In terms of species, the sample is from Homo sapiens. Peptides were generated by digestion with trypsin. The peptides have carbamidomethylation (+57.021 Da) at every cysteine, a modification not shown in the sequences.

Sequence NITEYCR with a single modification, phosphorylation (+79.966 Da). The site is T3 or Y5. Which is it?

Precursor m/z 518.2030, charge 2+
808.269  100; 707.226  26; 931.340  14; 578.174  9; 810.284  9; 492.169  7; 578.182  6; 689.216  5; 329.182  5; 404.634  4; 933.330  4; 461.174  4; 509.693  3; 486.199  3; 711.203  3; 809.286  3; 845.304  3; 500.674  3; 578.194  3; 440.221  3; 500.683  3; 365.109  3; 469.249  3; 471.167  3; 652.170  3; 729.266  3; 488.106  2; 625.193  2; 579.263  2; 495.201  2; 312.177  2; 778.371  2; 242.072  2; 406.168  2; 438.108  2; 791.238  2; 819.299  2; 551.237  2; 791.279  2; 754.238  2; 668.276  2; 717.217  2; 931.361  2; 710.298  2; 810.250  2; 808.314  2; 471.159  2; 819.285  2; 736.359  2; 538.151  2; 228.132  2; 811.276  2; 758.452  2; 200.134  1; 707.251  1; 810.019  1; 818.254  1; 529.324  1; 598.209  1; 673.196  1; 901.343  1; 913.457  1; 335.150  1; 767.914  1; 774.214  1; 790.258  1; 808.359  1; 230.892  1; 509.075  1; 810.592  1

b3 at 329.182, y3 at 578.182 and y4 at 707.226 can be explained by Y5 but not by T3. Site assignment: Y5 (NITEY(+79.97)CR).

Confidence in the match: 99%
Assignments: b2 (228.132), b3 (329.182), y2 (335.150), y5++ (404.634), b4-H2O (440.221), y6++ (461.174), precursor-NH3++ (509.693), y3 (578.182), y4-H2O (689.216), y4 (707.226), y5-H2O (790.258), y5-NH3 (791.238), y5 (808.269)